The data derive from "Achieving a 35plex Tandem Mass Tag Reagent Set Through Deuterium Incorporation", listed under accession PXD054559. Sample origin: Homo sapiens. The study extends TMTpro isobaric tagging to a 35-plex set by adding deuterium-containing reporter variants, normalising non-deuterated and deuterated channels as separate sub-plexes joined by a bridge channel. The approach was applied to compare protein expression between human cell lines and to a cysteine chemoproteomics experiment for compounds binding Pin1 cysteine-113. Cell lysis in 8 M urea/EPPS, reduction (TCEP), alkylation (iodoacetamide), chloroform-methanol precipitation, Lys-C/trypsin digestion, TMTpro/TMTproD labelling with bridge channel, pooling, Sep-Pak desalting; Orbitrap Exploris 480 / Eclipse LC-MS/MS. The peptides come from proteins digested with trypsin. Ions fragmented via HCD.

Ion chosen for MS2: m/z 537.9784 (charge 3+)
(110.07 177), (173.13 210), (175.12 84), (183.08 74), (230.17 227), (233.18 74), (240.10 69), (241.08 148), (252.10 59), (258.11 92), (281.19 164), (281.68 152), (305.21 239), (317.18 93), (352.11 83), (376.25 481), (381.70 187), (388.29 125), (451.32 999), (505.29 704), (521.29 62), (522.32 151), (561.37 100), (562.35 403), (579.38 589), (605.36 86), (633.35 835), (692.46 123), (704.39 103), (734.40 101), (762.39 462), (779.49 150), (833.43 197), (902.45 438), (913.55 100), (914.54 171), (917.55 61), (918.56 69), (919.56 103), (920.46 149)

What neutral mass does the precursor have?
The neutral mass is 1610.913 Da, from (m/z − 1.00728) × 3.

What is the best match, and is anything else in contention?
{"(tmtpro)-AEQEASLQK(tmtpro)": "very strong, 99%"}

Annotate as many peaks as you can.
451.32	y(1)+ +K(tmtpro)
579.38	y(2)+ +Q
692.46	y(3)+ +L
779.49	y(4)+ +S
376.25	b(1)+ +(tmtpro)-A
505.29	b(2)+ +E
633.35	b(3)+ +Q
762.39	b(4)+ +E
833.43	b(5)+ +A
920.46	b(6)+ +S
561.37	y(2)-H2O+
562.35	y(2)-NH3+
281.68	y(2)-NH3++
902.45	b(6)-H2O+
605.36	a(3)+
734.40	a(4)+
240.10	int. EQ-H2O
258.11	int. EQ
305.21	whole tag

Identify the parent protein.
Centrosomal protein of 164 kDa (CEP164, Q9UPV0), residues 690 to 698.

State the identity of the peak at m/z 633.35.
m/z 633.35 = b(3)+; the first 3 residues (AEQ), charge 1+.

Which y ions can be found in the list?
y1, y2, y3 and y4.

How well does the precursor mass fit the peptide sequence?
Calculated m/z 537.9781 implies an error of +0.6 ppm.